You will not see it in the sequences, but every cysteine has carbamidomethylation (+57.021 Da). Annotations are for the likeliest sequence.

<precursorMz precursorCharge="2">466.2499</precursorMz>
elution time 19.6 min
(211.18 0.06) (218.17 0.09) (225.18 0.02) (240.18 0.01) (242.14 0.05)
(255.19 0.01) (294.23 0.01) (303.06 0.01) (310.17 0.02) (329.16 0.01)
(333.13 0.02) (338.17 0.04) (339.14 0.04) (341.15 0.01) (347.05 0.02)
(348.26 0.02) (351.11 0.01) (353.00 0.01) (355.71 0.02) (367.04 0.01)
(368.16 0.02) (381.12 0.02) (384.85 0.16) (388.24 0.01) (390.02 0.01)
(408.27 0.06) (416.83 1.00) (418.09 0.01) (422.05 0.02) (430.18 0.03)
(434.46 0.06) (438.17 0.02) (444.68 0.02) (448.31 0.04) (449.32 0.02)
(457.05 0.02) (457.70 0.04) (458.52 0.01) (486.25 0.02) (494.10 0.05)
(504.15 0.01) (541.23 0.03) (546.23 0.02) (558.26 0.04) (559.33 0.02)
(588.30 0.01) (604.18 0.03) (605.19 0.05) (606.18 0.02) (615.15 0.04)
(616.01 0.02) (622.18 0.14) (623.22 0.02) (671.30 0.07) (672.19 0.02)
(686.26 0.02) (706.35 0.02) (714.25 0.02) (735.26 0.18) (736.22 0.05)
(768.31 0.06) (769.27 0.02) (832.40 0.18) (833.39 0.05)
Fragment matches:
- 218.17: y2 +AK
- 494.10: y4 +M(+15.99)E
- 622.18: y5 +Q
- 735.26: y6 +L
- 368.16: y6^2
- 832.40: y7 +P
- 416.83: y7^2
- 438.17: b4
- 604.18: y5-18
- 605.19: y5-17
- 768.31: b7-17
- 606.18: y5-17+i
- 623.22: y5+i
- 736.22: y6+i
- 769.27: b7-17+i
- 833.39: y7+i
Candidates:
#1 VPLQM(+15.99)EAK - 50%
#2 VPIQM(+15.99)EAK - 50%

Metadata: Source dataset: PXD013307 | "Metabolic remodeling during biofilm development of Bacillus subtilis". In terms of species, the sample is from Bacillus subtilis subsp. subtilis NCIB 3610 = ATCC 6051 = DSM 10. Sample details: strain: NCIB 3610; material: pellicle biofilm cells; time: 32 h. Proteolytic enzyme: trypsin. Fragmented using HCD. Low-resolution MS/MS; allow 0.5 m/z on fragment masses.